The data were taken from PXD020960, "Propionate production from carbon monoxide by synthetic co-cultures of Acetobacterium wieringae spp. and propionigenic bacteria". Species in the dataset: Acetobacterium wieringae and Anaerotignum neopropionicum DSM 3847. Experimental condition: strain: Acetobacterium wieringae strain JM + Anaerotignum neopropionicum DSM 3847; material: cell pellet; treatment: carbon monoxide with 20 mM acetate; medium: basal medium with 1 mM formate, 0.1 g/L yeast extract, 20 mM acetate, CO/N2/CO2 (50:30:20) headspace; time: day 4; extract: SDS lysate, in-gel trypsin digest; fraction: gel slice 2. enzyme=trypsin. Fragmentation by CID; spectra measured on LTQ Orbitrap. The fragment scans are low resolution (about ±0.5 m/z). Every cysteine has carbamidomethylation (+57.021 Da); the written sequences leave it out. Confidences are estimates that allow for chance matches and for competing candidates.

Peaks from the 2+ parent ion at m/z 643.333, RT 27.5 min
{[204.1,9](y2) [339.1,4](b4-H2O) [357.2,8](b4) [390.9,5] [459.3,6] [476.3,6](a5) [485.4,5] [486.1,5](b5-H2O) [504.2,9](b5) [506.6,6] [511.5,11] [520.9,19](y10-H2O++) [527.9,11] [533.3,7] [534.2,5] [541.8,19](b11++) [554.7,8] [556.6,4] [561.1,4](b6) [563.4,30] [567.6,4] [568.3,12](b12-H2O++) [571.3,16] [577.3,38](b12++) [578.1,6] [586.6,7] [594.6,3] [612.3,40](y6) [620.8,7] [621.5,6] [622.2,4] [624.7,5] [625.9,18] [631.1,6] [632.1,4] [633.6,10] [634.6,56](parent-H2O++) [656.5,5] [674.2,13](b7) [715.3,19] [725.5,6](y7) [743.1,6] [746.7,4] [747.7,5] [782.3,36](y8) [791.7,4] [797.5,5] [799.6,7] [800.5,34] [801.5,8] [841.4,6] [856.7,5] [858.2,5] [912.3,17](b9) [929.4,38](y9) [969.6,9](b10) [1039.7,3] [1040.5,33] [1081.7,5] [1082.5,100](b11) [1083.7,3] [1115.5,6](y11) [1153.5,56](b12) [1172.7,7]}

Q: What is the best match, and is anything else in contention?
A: IGGEFGITHGLAN
How sure: firm, 99%

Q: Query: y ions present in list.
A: y2, y6, y7, y8, y9 and y11.

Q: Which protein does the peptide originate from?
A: Iron-containing alcohol dehydrogenase (FXB42_01820, A0A5D0WWM4, Acetobacterium wieringae), residues 268 to 280.

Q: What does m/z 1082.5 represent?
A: What appears at m/z 1082.5 is b11, namely the first 11 residues (IGGEFGITHGL), charge 1+.